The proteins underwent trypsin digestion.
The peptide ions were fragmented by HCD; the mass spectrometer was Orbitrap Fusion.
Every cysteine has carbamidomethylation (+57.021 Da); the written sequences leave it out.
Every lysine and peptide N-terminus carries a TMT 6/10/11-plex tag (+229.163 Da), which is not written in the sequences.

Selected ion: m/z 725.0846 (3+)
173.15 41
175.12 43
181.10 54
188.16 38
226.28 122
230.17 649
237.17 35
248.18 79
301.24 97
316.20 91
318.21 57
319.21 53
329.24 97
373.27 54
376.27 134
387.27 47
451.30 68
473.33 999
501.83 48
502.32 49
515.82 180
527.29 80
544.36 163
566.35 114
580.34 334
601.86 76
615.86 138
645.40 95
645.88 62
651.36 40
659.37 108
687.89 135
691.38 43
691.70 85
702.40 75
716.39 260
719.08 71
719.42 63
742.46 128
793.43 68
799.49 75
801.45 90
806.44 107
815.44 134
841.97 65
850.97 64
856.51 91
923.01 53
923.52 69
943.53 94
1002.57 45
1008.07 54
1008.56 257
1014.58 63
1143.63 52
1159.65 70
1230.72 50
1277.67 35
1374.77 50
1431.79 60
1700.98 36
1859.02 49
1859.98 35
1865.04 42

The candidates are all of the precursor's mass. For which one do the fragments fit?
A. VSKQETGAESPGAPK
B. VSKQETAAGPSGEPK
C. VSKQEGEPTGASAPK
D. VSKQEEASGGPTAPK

Pick D, VSKQEEASGGPTAPK.

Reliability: 0.99
Ions assigned: y1 376.27 | y2 473.33 | y2^2+ 237.17 | y3 544.36 | y5 742.46 | y6 799.49 | y7 856.51 | y8 943.53 | y9 1014.58 | y10 1143.63 | y14^2+ 923.01 | b1 329.24 | b3^2+ 387.27 | b4^2+ 451.30 | b5^2+ 515.82 | b6 1159.65 | b6^2+ 580.34 | b7 1230.72 | b7^2+ 615.86 | b8^2+ 659.37 | b9 1374.77 | b9^2+ 687.89 | b10 1431.79 | b10^2+ 716.39 | b12^2+ 815.44 | b13^2+ 850.97 | b12-18^2+ 806.44 | b13-18^2+ 841.97 | a1 301.24 | prec-18^3+ 719.08 | prec-17^3+ 719.42 | int SKQE 702.40 | cleaved tag 230.17 | y14^2+ isotope 923.52